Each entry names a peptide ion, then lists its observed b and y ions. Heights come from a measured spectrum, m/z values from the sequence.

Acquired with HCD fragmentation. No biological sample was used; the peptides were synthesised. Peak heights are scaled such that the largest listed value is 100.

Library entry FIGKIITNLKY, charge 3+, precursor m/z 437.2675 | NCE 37
182.081 / 28% y(1); 261.160 / 21% b(2); 269.155 / 2% y(4)++; 310.176 / 100% y(2); 318.181 / 6% b(3);
423.260 / 23% y(3); 446.276 / 9% b(4); 537.303 / 20% y(4); 559.360 / 24% b(5); 638.351 / 39% y(5);
751.435 / 34% y(6); 864.519 / 24% y(7); 1049.635 / 3% y(9)

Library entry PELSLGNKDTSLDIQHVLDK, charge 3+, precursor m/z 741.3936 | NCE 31
147.113 / 16% y(1); 227.103 / 100% b(2); 262.140 / 21% y(2); 340.187 / 27% b(3); 370.208 / 1% y(6)++;
375.224 / 26% y(3); 426.751 / 2% y(7)++; 427.219 / 13% b(4); 474.292 / 16% y(4); 477.748 / 6% b(9)++;
484.264 / 4% y(8)++; 528.272 / 4% b(10)++; 540.303 / 4% b(5); 540.806 / 1% y(9)++; 584.322 / 2% y(10)++;
611.351 / 25% y(5); 628.330 / 2% b(12)++; 634.846 / 2% y(11)++; 685.844 / 14% b(13)++; 692.359 / 3% y(12)++;
711.367 / 6% b(7); 739.410 / 12% y(6); 742.386 / 3% b(14)++; 756.407 / 5% y(13)++; 806.415 / 2% b(15)++;
813.428 / 5% y(14)++; 841.939 / 17% y(15)++; 852.494 / 14% y(7); 874.944 / 5% b(16)++; 898.481 / 10% y(16)++;
924.479 / 5% b(17)++; 941.997 / 21% y(17)++; 954.489 / 4% b(9); 967.521 / 21% y(8); 981.021 / 4% b(18)++;
998.539 / 21% y(18)++; 1038.534 / 3% b(19)++; 1055.537 / 3% b(10); 1063.060 / 10% y(19)++; 1080.605 / 7% y(9);
1142.569 / 2% b(11); 1167.637 / 12% y(10); 1268.684 / 9% y(11); 1370.680 / 4% b(13); 1383.711 / 9% y(12);
1483.764 / 2% b(14); 1511.806 / 1% y(13); 1611.822 / 2% b(15)

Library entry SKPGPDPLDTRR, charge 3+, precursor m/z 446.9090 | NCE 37
175.119 / 20% y(1); 216.134 / 8% b(2); 216.638 / 19% y(3)++; 274.151 / 2% y(4)++; 370.208 / 4% b(4);
379.219 / 100% y(6)++; 432.268 / 10% y(3); 436.733 / 2% y(7)++; 485.259 / 7% y(8)++; 513.770 / 17% y(9)++;
547.295 / 3% y(4); 562.296 / 17% y(10)++; 757.432 / 10% y(6)

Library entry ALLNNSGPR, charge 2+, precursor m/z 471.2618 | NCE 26
175.119 / 1% y(1); 185.128 / 43% b(2); 272.172 / 3% y(2); 298.213 / 6% b(3); 329.193 / 11% y(3);
379.201 / 19% y(7)++; 412.255 / 1% b(4); 416.225 / 14% y(4); 435.743 / 6% y(8)++; 530.268 / 26% y(5);
644.311 / 83% y(6); 757.395 / 100% y(7); 870.479 / 2% y(8)

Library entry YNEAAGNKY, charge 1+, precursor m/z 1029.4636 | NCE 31
278.114 / 100% b(2); 310.176 / 63% y(2); 407.156 / 97% b(3); 424.219 / 37% y(3); 478.193 / 63% b(4);
481.241 / 93% y(4); 549.230 / 31% b(5); 552.278 / 95% y(5); 623.315 / 56% y(6); 720.295 / 25% b(7);
752.357 / 25% y(7); 848.390 / 17% b(8); 866.400 / 32% y(8)

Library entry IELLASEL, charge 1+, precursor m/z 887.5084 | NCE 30
243.134 / 99% b(2); 261.145 / 6% y(2); 348.177 / 4% y(3); 356.218 / 100% b(3); 419.214 / 4% y(4);
469.302 / 15% b(4); 532.298 / 4% y(5); 540.339 / 6% b(5); 627.371 / 3% b(6); 756.414 / 6% b(7)

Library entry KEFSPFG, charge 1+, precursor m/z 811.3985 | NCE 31
223.108 / 13% y(2); 258.145 / 13% b(2); 320.160 / 100% y(3); 405.213 / 19% b(3); 407.193 / 33% y(4);
492.245 / 43% b(4); 554.261 / 6% y(5); 736.366 / 8% b(6)

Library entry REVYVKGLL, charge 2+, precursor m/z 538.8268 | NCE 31
132.102 / 8% y(1); 245.186 / 13% y(2); 286.151 / 4% b(2); 302.207 / 5% y(3); 385.219 / 11% b(3);
388.227 / 4% b(6)++; 416.737 / 68% b(7)++; 430.302 / 20% y(4); 473.279 / 46% b(8)++; 548.283 / 35% b(4);
647.351 / 100% b(5); 775.446 / 74% b(6); 832.468 / 27% b(7); 945.552 / 4% b(8)